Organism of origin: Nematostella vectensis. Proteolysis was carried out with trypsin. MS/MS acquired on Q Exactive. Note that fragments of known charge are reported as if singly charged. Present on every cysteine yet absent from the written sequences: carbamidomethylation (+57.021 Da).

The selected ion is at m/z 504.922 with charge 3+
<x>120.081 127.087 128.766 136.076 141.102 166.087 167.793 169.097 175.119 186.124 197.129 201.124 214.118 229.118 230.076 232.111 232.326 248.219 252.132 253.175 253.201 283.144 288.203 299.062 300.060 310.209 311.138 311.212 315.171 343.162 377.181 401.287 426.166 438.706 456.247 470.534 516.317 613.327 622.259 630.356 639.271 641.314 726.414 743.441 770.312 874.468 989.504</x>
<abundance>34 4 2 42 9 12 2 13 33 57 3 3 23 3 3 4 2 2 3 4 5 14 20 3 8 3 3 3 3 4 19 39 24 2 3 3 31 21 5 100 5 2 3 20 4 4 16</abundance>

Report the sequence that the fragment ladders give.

The neutral mass of the precursor (m/z 504.922, 3+) is 1511.744 Da.

Reading from the C-terminal end, the y series starts at water plus a proton (19.018):
y1 175.119: +156.101 = R
y2 288.203: +113.084 = L/I
y3 401.287: +113.084 = L/I
y4 516.317: +115.030 = D
y5 630.356: +114.039 = N
y6 743.441: +113.085 = L/I
y7 874.468: +131.027 = M
y8 989.504: +115.036 = D
Mass difference, last y ion to MH+: 523.25 = a gap, left open

From the N-terminus, the b series, with one proton (1.007) as its origin:
b2 214.118: +213.111 = a gap, perhaps G + R, or N + V
b3 377.181: +163.063 = Y
b5 639.271: +262.090 = a gap, perhaps D + F, or M + M
b6 770.312: +131.041 = M

b 377.181 plus y 989.504 differs from the neutral mass plus two protons by 147.07 = F

What the steps support is {213.111}YFDMLNDLLR; they leave the rest open. Leu and Ile weigh the same, so both are written L.

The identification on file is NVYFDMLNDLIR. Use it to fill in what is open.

The gap of 213.111 is NV, calculated 213.111.
Peptide mass: 1511.744 Da (calculated).

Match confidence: confident
Matched peaks: 175.119 is y1 | 288.203 is y2 | 401.287 is y3 | 516.317 is y4 | 630.356 is y5 | 743.441 is y6 | 874.468 is y7 | 989.504 is y8 | 214.118 is b2 | 377.181 is b3 | 639.271 is b5 | 770.312 is b6 | 613.327 is y5-NH3 | 726.414 is y6-NH3 | 641.314 is y10-H2O(2+) | 622.259 is b5-NH3 | 186.124 is a2 | 201.124 is internal DL-CO | 229.118 is internal DL | 230.076 is internal ND | 283.144 is internal YF-CO | 311.138 is internal YF | 343.162 is internal LND | 426.166 is internal YFD | 456.247 is internal LNDL | 120.081 is imm F | 136.076 is imm Y